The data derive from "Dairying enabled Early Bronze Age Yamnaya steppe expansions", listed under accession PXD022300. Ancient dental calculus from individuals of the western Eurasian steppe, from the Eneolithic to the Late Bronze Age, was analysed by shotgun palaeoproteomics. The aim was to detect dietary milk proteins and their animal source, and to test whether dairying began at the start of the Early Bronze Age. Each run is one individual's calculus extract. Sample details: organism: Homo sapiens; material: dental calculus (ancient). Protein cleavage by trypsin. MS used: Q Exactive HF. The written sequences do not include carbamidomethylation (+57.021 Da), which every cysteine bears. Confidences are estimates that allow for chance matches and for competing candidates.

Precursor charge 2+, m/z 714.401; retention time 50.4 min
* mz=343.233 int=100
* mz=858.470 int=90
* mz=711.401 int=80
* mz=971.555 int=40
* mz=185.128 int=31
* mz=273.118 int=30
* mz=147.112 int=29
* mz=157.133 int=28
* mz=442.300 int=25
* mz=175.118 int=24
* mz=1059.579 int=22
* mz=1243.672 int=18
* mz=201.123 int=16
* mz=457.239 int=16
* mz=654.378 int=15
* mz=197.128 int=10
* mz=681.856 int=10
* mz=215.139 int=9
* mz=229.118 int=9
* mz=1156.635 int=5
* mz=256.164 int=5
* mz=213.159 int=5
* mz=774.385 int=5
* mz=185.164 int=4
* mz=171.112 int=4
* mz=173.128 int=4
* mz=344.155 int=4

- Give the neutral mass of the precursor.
  Evaluating 2 × (m/z − 1.00728) gives 1426.787 Da.

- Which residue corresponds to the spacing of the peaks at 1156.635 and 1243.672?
  The spacing comes out at 87.037. That corresponds to serine (S), residue mass 87.032.

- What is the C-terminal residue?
  Lysine, K.

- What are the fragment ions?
  y1 +K (147.112) | y3 +PV (343.233) | y4 +V (442.300) | y6 +PD (654.378) | y7 +G (711.401) | y8 +F (858.470) | y9 +L (971.555) | y11 +GQ (1156.635) | y12 +S (1243.672) | b2 +IA (185.128) | b5 +SGQ (457.239) | a2 (157.133) | internal-VP (197.128) | internal-SGQ (273.118) | internal-ASGQ (344.155)

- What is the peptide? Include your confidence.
  IASGQLFGPDVPVK (prob. 0.99)